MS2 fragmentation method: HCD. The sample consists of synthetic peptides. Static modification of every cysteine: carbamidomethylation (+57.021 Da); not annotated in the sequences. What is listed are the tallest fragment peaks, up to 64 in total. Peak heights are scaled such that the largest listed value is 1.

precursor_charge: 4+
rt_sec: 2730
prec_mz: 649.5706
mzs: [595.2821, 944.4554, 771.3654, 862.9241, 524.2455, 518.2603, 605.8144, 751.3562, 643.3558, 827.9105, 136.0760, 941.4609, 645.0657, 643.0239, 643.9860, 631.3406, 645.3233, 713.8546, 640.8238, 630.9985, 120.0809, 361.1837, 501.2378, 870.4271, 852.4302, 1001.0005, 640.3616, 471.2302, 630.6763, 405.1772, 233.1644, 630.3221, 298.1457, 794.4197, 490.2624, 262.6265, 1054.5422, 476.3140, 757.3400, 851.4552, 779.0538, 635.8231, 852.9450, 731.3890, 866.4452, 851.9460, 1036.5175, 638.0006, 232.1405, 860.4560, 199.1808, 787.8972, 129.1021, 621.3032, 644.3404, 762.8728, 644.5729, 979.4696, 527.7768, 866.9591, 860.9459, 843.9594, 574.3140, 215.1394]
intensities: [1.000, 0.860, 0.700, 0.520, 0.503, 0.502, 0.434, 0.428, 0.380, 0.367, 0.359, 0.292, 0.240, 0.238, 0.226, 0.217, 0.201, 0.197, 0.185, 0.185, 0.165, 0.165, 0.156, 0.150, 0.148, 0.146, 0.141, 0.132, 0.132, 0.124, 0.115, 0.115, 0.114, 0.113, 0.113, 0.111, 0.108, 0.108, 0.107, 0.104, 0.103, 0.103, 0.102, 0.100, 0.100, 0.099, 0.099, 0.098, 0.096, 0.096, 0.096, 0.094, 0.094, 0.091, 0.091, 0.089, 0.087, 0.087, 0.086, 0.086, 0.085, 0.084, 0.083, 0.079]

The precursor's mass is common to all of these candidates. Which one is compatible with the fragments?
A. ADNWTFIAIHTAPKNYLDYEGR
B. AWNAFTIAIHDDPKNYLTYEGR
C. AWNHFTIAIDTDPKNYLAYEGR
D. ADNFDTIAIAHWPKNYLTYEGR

C fits best. Number of matched b and y ions: 7 for A, 5 for B, 20 for C and 6 for D.

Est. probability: 99%
Ions assigned:
- Imm-F, 120.0809
- Imm-Y, 136.0760
- internal TI, 215.1394
- y2, 232.1405
- y4++, 262.6265
- y5++, 298.1457
- y3, 361.1837
- b8++, 471.2302
- y4, 524.2455
- b9++, 527.7768
- y5, 595.2821
- y10++, 605.8144
- parent-H2O++++, 645.0657
- y12++, 713.8546
- b6, 757.3400
- y13++, 771.3654
- y14++, 827.9105
- b15++, 862.9241
- b7, 870.4271
- b8, 941.4609
- b16++, 944.4554
- b17++, 1001.0005
- b18++, 1036.5175
- b9, 1054.5422